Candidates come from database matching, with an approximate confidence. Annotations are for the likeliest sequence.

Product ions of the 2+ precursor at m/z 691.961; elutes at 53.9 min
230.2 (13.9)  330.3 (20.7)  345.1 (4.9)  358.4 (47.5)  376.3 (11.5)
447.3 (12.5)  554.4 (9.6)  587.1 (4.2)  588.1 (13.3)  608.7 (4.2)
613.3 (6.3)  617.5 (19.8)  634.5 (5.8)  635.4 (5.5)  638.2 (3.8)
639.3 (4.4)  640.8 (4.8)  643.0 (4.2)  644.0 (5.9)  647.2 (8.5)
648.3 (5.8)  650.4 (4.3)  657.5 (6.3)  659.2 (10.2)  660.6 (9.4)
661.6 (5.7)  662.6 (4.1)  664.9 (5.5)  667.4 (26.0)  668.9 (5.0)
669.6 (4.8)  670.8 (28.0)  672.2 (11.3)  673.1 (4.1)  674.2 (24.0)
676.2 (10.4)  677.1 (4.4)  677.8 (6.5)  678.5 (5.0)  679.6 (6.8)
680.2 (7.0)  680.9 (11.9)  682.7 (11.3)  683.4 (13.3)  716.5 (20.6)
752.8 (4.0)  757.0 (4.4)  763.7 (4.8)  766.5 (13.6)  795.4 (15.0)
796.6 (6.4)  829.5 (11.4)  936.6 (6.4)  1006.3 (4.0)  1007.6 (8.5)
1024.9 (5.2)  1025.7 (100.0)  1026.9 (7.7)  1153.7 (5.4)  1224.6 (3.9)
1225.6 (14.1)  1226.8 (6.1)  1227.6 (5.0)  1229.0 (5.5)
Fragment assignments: y1 at 376.3; y2 at 447.3; y3 at 617.5; y4 at 716.5; y5 at 829.5; y7 at 1025.7; b3 at 554.4; b4 at 667.4; b5 at 766.5; b6 at 936.6; b7 at 1007.6; b4-NH3 at 650.4; a1 at 330.3; b1 or y1-H2O at 358.4; y7+i at 1026.9
Candidate: (+229.16)-QPVIVK(+42.01)AK(+229.16)
How sure: confident, 99%
Could also be: none
Elemental formula: C59[13C]8H117N13[15N]2O15
Theoretical neutral mass: 1381.9063 Da
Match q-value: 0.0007
Protein match: Large ribosomal subunit protein uL15 (RPL27A, P46776)
Position in protein: 120-127
Organism: Homo sapiens
Observed mass: 1381.907 Da
Order taken from the database: P2-V3

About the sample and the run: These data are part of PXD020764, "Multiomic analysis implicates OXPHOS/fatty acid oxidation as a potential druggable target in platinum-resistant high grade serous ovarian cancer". The material is from Homo sapiens. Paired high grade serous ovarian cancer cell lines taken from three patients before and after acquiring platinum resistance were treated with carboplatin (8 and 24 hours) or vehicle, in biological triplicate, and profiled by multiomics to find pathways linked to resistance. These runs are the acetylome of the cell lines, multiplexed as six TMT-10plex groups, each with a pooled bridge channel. Cell lysates digested, acetyl-lysine peptides enriched with an antibody, TMT-10plex labelled with a pooled bridge channel, analysed by LC-MS/MS on an Orbitrap Fusion. The sample: material: cells; health: high grade serous ovarian cancer; extract: acetyl-lysine peptide enrichment (acetylome); multiplexed conditions: cell line pairs (platinum-sensitive and resistant), carboplatin 8 h, 24 h or vehicle, plus bridge channel. Protein digestion was performed with trypsin. Tandem mass spectra were obtained on Orbitrap Fusion by means of CID fragmentation. Fragments were measured at unit resolution, so match them within 0.5 m/z.